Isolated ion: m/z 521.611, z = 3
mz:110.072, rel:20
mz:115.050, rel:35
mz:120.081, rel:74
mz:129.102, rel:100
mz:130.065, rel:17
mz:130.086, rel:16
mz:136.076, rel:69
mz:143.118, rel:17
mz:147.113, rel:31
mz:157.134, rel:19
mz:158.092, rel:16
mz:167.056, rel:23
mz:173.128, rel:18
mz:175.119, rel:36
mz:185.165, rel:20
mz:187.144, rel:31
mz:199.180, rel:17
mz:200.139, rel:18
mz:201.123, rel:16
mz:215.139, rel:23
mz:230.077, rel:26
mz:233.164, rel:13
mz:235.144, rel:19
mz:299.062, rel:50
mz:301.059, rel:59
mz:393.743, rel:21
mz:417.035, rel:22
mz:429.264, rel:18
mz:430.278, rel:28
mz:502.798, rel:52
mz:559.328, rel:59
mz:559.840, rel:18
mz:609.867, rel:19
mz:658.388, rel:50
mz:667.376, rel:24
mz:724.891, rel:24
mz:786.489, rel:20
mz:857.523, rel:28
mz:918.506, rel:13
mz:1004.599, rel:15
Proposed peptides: {"GGDDTLFAKVEGVVR": "confident"}
Modifications: none
Elemental formula: C68H111N19O23
Cleavages seen: 9 of 14
Order not fixed by the main ion series: T5-L6, V10-E11, G12-V14
Annotated peaks: b2 (115.050), imm(F) (120.081), y1-NH3 (158.092), y1 (175.119), int. TL-CO (187.144), int. AK (200.139), int. TL (215.139), b3 (230.077), y7++ (393.743), y8++ (429.264), y4 (430.278), y9++ (502.798), y11++ (609.867), y6 (658.388), y12++ (667.376), y13++ (724.891), y7 (786.489), y8 (857.523), y9 (1004.599)

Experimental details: Proteins were cut into peptides with trypsin.